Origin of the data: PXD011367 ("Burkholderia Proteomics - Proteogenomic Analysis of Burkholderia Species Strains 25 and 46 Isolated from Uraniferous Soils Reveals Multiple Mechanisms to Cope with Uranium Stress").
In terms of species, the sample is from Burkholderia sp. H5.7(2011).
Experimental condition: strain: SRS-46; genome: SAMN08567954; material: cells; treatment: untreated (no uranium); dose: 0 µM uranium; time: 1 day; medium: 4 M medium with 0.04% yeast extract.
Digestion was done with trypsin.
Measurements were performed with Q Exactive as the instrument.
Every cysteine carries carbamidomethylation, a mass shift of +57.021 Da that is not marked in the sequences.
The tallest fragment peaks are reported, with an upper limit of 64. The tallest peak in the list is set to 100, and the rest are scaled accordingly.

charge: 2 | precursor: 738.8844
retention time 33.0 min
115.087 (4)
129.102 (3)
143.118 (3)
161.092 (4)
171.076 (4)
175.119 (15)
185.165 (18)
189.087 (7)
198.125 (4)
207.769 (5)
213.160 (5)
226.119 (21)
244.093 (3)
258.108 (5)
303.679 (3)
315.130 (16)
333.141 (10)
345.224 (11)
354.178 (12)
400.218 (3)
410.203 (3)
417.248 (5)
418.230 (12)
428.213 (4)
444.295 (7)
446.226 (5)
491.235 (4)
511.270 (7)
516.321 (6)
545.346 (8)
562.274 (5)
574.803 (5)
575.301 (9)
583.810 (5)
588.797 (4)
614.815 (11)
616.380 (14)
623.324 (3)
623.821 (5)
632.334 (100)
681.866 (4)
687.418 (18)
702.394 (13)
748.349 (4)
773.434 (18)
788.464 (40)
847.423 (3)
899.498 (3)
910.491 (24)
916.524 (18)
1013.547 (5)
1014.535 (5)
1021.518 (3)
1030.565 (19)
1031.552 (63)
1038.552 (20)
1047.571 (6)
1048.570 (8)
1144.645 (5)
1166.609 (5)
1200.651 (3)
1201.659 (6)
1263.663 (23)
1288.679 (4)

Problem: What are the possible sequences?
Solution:
1. TSSGIN(deam)QTAATVGLR, probability 99%

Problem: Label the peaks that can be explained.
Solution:
ion	m/z
y1	175.119
y3	345.224
y4	444.295
y5	545.346
y6	616.380
y7	687.418
y8	788.464
y9	916.524
y10	1031.552
y11	1144.645
y12	1201.659
y13	1288.679
b2	189.087
b4	333.141
b5	446.226
y9-NH3	899.498
y10-H2O	1013.547
y10-NH3	1014.535
b2-H2O	171.076
b3-H2O	258.108
b4-H2O	315.130
b5-H2O	428.213
a2	161.092
a5	418.230

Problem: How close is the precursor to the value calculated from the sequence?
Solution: The calculated m/z is 738.8863, so the error is -2.5 ppm.

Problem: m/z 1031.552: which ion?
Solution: m/z 1031.552 is assigned as y10, that is, the last 10 residues (NQTAATVGLR), charge 1+.